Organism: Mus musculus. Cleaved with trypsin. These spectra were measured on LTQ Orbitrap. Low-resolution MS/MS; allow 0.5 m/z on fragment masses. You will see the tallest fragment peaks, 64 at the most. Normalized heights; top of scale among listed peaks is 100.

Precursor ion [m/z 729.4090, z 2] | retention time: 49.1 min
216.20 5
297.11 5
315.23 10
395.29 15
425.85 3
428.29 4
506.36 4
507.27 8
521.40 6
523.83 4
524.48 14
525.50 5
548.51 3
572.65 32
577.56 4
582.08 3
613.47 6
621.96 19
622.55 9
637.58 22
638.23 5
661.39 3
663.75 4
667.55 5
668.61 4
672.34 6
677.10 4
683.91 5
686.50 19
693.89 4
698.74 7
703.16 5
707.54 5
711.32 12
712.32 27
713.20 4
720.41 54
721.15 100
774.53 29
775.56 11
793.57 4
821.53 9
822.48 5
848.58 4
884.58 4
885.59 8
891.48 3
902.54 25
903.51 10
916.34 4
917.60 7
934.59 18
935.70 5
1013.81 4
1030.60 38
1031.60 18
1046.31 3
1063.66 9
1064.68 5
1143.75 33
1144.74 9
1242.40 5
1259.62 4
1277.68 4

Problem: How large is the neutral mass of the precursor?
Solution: From (m/z − 1.00728) × 2 we get 1456.803 Da.

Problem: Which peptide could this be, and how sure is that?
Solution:
1) NTVLQQHLETLR[Label:13C(6)], high, 99%

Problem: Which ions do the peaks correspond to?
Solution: 216.20 (b2) | 315.23 (b3) | 395.29 (y3) | 428.29 (b4) | 506.36 (y4-H2O) | 524.48 (y4) | 525.50 (y4 13C) | 572.65 (y9(2+)) | 621.96 (y10(2+)) | 637.58 (y5) | 667.55 (b6-NH3) | 720.41 (prec-H2O(2+)) | 774.53 (y6) | 775.56 (y6 13C) | 793.57 (a7) | 821.53 (b7) | 822.48 (b7 13C) | 884.58 (y7-H2O) | 885.59 (y7-NH3) | 902.54 (y7) | 903.51 (y7 13C) | 917.60 (b8-NH3) | 934.59 (b8) | 935.70 (b8 13C) | 1030.60 (y8) | 1031.60 (y8 13C) | 1063.66 (b9) | 1064.68 (b9 13C) | 1143.75 (y9) | 1144.74 (y9 13C) | 1277.68 (b11)

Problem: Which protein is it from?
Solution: High mobility group protein 20A (Hmg20a, Q9DC33), residues 277 to 288.